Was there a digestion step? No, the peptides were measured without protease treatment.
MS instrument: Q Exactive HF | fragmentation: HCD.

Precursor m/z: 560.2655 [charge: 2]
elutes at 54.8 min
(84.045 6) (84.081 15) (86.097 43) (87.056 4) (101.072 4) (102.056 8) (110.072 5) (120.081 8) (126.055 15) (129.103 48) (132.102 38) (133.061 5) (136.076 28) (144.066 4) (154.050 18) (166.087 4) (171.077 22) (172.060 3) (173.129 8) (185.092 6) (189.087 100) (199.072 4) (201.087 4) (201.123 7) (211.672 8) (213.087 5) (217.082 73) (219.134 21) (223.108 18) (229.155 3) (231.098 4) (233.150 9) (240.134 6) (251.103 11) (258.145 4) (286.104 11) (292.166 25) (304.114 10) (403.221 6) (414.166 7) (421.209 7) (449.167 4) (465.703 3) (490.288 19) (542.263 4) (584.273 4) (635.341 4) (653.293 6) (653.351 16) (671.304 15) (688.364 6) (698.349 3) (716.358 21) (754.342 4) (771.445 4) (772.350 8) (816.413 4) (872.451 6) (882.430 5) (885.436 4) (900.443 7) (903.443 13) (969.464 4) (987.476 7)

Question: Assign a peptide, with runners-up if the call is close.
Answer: SESYYKETL (confidence 0.99)

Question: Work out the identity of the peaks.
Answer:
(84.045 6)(Imm-E-H2O) (84.081 15)(Imm-K-NH3) (86.097 43)(Imm-L/I) (87.056 4)(?) (101.072 4)(?) (102.056 8)(Imm-E) (110.072 5)(?) (120.081 8)(?) (126.055 15)(?) (129.103 48)(?) (132.102 38)(y1) (133.061 5)(?) (136.076 28)(Imm-Y) (144.066 4)(?) (154.050 18)(?) (166.087 4)(?) (171.077 22)(?) (172.060 3)(?) (173.129 8)(?) (185.092 6)(?) (189.087 100)(a2) (199.072 4)(b2-H2O) (201.087 4)(?) (201.123 7)(?) (211.672 8)(?) (213.087 5)(internal-ET-H2O) (217.082 73)(b2) (219.134 21)(?) (223.108 18)(internal-SY-CO) (229.155 3)(?) (231.098 4)(internal-ET) (233.150 9)(y2) (240.134 6)(internal-KE-H2O) (251.103 11)(internal-SY) (258.145 4)(internal-KE) (286.104 11)(b3-H2O) (292.166 25)(internal-YK) (304.114 10)(b3) (403.221 6)(?) (414.166 7)(internal-SYY) (421.209 7)(internal-YKE) (449.167 4)(b4-H2O) (465.703 3)(?) (490.288 19)(y4) (542.263 4)(internal-SYYK) (584.273 4)(internal-YYKE) (635.341 4)(y5-H2O) (653.293 6)(?) (653.351 16)(y5) (671.304 15)(?) (688.364 6)(?) (698.349 3)(?) (716.358 21)(?) (754.342 4)(?) (771.445 4)(?) (772.350 8)(?) (816.413 4)(y6) (872.451 6)(?) (882.430 5)(?) (885.436 4)(y7-H2O) (900.443 7)(?) (903.443 13)(y7) (969.464 4)(?) (987.476 7)(?)

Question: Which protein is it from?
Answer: 52 kDa repressor of the inhibitor of the protein kinase (THAP12, O43422), residues 570 to 578.

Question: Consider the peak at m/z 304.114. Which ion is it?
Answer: Identity of m/z 304.114: b3 - the first 3 residues (SES), charge 1+.

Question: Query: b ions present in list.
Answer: b2 and b3.